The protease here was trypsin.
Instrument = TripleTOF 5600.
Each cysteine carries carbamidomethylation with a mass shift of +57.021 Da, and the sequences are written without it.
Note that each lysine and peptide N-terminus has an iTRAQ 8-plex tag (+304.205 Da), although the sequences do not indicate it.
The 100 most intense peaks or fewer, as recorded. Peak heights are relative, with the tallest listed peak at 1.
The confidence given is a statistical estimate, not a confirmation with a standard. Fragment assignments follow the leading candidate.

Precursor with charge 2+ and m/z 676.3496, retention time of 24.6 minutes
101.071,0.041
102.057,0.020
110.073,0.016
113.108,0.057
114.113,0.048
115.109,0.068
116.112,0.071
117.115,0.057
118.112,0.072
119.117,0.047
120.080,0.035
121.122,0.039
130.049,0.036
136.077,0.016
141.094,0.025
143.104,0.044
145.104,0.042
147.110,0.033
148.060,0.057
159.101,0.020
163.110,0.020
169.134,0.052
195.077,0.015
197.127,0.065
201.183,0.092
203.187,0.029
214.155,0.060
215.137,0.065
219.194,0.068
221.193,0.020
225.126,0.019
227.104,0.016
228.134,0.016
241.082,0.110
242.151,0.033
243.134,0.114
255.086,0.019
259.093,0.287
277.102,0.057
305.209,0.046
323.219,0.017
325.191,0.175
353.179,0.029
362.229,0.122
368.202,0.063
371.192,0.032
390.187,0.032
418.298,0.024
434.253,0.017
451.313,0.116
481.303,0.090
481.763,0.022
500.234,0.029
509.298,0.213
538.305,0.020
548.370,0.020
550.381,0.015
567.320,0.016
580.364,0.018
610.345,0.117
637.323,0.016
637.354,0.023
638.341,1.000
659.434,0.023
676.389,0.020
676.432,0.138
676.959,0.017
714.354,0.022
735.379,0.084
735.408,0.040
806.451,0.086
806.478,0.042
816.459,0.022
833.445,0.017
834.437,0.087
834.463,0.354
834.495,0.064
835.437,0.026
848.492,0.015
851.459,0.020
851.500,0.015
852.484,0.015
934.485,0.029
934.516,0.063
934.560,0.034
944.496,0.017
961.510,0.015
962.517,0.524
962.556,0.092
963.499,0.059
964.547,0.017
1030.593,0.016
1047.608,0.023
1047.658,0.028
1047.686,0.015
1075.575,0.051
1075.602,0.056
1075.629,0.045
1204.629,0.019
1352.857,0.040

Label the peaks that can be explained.
imm(Q) at 101.071, reporter ion at 113.108, reporter ion at 114.113, reporter ion at 115.109, reporter ion at 116.112, reporter ion at 117.115, reporter ion at 118.112, reporter ion at 119.117, reporter ion at 121.122, y_1-H2O at 130.049, y_1 at 148.060, PV-CO internal at 169.134, PV internal at 197.127, IE-CO internal at 215.137, VQ internal at 228.134, IE internal at 243.134, y_2-H2O at 259.093, y_2 at 277.102, cleaved tag at 305.209, QIE-H2O internal at 353.179, b_1 at 362.229, QIE internal at 371.192, y_3 at 390.187, a_2 at 481.303, y_4-H2O at 500.234, b_2 at 509.298, a_3 at 610.345, b_3 at 638.341, y_6 at 714.354, b_4 at 735.408, b_5-H2O at 816.459, b_5 at 834.463, b_6-H2O at 944.496, b_6 at 962.517, a_7 at 1047.608, b_7 at 1075.602, b_8 at 1204.629

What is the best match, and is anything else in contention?
GFEPVQIEE
Conf.: almost certain, 99%

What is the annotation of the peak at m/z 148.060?
Ion y_1 is the peak at m/z 148.060: the last residue (E), charge 1+.

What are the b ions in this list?
b1, b2, b3, b4, b5, b6, b7 and b8.